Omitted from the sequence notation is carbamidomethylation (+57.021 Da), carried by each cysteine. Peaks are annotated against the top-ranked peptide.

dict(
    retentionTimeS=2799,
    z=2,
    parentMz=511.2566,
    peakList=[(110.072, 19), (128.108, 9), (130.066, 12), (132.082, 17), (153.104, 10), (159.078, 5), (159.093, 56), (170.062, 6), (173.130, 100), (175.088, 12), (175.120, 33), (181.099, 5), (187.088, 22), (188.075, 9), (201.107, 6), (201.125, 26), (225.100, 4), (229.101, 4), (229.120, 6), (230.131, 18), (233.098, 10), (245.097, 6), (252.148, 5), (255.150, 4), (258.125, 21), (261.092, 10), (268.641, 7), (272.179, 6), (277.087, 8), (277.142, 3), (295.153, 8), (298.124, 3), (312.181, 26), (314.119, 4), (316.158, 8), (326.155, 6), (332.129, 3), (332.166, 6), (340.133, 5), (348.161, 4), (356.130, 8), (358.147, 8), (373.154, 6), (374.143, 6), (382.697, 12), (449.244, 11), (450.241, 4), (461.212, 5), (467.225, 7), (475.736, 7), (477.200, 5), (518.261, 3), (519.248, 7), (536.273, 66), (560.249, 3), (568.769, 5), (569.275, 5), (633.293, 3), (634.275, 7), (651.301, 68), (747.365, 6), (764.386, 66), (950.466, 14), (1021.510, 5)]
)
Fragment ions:
y1 +R	175.120
y2 +H	312.181
y3 +H	449.244
y4 +S	536.273
y4(2+)	268.641
y5 +D	651.301
y5(2+)	326.155
y6 +L	764.386
y6(2+)	382.697
y7 +W	950.466
y7(2+)	475.736
b2 +AW	258.125
y2-NH3	295.153
y4-H2O	518.261
y4-NH3	519.248
y5-H2O	633.293
y5-NH3	634.275
y6-NH3	747.365
y7-NH3(2+)	467.225
a2	230.131
prec	1021.510
int(LD-CO)	201.125
int(SH)	225.100
int(LD)	229.120
imm(H)	110.072
imm(W)	159.093
Proposed peptides:
#1 AWLDSHHR [99%]
PTMs: none
Calculated mass: 1020.4890 Da
Precursor error: +9.5 ppm
Share of listed intensity explained: 59%
Protein: 3-hydroxyanthranilate 3,4-dioxygenase (HAAO, P46952)
Residues: 185-192
Species: Homo sapiens
Order not fixed by the main ion series: none

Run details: Biological source: Homo sapiens. Ion dissociation was performed by HCD.